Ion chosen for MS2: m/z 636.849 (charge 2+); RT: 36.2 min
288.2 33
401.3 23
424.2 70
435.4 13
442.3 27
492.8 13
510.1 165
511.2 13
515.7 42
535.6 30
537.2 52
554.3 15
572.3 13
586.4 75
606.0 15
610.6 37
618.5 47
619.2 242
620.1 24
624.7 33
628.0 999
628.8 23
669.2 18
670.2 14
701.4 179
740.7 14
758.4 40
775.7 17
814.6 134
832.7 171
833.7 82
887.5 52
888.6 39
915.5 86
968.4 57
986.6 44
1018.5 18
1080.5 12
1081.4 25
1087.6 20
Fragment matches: 288.2 y2 | 401.3 y3 | 442.3 b5-NH3 | 554.3 b6-H2O | 572.3 b6 | 586.4 y5 | 628.0 prec-H2O^2 | 701.4 y6 | 758.4 b8 | 814.6 y7 | 915.5 y8 | 986.6 y9
Best hit: QGTATLDANLLR
P(correct): 0.99
Close rivals: -
Mods: none
Chemical formula: C53H93N17O19
Intensity explained: 55%
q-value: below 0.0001
Order not fixed by the main ion series: Q1-T3, L11-R12

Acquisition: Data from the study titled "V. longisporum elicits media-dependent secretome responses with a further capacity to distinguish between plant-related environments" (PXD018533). The origin of the sample is Verticillium longisporum. Sample details: strain: Vl43; material: culture supernatant (exoproteome); medium: simulated xylem medium; time: 4 days in test medium after 4 days pre-culture. Protein digestion was performed with trypsin. MS2 spectra: CID, acquired on LTQ Orbitrap Velos. Fragment tolerance: 0.5 m/z.